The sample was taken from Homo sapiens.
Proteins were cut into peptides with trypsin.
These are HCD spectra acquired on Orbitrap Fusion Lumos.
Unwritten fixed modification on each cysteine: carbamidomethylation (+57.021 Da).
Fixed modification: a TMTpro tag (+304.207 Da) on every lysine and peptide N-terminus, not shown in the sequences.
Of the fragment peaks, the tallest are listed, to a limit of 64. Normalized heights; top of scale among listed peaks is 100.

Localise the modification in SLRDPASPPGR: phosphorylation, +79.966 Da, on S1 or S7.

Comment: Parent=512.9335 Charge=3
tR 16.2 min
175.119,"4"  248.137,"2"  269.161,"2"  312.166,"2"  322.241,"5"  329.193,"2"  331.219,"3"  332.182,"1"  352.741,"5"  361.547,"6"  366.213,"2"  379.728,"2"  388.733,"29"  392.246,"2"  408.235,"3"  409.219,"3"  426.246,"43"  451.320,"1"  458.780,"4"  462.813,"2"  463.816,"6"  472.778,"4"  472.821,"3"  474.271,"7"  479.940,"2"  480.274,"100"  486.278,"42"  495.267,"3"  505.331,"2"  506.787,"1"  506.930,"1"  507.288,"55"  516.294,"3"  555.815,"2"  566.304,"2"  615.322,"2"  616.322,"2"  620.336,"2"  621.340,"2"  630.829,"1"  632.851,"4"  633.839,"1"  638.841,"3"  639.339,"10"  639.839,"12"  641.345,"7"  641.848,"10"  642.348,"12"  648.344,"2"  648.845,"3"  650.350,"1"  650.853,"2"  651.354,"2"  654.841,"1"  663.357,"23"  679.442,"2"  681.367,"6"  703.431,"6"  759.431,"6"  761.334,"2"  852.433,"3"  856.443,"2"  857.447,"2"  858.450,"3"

SLRDPAS(ph)PPGR, with S7 as the site. b3^2 at 331.219, b4^2 at 388.733 and b6^2 at 472.778 can be matched with the modification on S7, but not with it on S1.

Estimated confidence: firm, 99%
Marked peaks:
  175.12 y1
  329.19 y3
  426.25 y4
  761.33 y7
  392.25 b1
  505.33 b2
  331.22 b3^2
  388.73 b4^2
  472.78 b6^2
  312.17 y3-NH3
  408.24 y4-H2O
  409.22 y4-NH3
  495.27 y5-H3PO4
  248.14 y5-H3PO4^2
  566.30 y6-H3PO4
  663.36 y7-H3PO4
  332.18 y7-H3PO4^2
  759.43 b4-NH3
  379.73 b4-H2O^2
  507.29 b7-H3PO4^2
  555.82 b8-H3PO4^2
  632.85 b10-H3PO4^2
  480.27 precursor-H3PO4^3
  506.93 precursor-H2O^3